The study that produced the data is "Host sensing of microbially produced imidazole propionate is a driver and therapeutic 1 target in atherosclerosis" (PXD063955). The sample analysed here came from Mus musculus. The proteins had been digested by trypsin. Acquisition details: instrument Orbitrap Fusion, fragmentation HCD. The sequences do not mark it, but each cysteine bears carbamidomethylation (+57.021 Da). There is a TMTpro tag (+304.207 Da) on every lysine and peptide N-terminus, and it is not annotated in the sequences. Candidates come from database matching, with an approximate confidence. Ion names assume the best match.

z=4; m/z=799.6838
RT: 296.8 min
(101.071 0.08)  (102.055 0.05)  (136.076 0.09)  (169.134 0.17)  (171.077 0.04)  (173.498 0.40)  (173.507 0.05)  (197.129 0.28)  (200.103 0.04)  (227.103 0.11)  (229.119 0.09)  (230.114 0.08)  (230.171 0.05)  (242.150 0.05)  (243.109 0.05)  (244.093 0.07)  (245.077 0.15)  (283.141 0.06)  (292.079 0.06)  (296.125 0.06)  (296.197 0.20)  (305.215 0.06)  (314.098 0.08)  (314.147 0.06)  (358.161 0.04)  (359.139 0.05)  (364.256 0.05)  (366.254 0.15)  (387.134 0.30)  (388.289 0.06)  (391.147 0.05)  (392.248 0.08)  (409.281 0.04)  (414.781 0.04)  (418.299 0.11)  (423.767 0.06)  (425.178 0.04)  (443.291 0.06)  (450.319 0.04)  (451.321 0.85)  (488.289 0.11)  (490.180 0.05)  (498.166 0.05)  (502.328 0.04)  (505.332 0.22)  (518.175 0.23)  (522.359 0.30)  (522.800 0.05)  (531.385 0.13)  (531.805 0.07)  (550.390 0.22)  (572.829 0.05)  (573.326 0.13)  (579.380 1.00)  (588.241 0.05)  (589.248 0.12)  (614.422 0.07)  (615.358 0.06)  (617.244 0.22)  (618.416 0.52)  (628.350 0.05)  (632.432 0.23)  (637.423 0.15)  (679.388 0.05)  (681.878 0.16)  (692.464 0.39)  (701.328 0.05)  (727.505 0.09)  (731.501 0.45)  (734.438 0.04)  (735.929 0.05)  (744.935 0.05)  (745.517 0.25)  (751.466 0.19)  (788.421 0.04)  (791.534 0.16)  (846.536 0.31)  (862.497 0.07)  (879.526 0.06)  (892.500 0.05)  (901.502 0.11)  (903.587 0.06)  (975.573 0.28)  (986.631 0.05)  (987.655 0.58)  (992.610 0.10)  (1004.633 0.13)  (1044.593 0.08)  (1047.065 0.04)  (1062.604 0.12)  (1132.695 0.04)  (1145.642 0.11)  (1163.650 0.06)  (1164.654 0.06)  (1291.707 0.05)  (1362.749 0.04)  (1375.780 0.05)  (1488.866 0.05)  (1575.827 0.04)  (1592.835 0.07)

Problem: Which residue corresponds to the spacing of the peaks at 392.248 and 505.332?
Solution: That is a gap of 113.084, so it matches leucine or isoleucine (L/I) (residue mass 113.084).

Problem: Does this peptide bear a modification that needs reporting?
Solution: Modifications to report: none.

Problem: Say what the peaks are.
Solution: 451.321 [y1+] | 522.359 [y2+] | 579.380 [y3+] | 692.464 [y4+] | 791.534 [y5+] | 987.655 [y7+] | 392.248 [b1+] | 505.332 [b2+] | 618.416 [b3+] | 731.501 [b4+] | 846.536 [b5+] | 975.573 [b6+] | 1062.604 [b7+] | 1163.650 [b8+] | 1291.707 [b9+] | 1362.749 [b10+] | 1592.835 [b12+] | 1044.593 [b7-H2O+] | 1145.642 [b8-H2O+] | 364.256 [a1+] | 169.134 [internal VP-CO] | 197.129 [internal VP] | 200.103 [internal QA] | 227.103 [internal EP] | 229.119 [internal ID] | 230.114 [internal TQ] | 242.150 [internal LGA] | 245.077 [internal DE] | 292.079 [internal CM] | 296.197 [internal VPV] | 358.161 [internal IDE] | 387.134 [internal PEC] | 391.147 [internal CMV] | 409.281 [internal PVVL] | 518.175 [internal PECM] | 617.244 [internal PECMV] | 101.071 [imm(Q)] | 102.055 [imm(E)] | 305.215 [tag ion] | 1164.654 [b8+ M+1]

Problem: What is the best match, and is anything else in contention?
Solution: SILIDESTQATEPECMVPVVLGAK 99%
Probable second peptide in the scan: IITITGTQDQIQNAQYLLQNSVK (4+), giving 531.385 [b2+] | 550.390 [y2+] | 632.432 [b3+] | 637.423 [y3+] | 745.517 [b4+] | 751.466 [y4+] | 879.526 [y5+] | 903.587 [b6+] | 992.610 [y6+] | 1004.633 [b7+] | 1132.695 [b8+] | 1375.780 [b10+] | 1488.866 [b11+]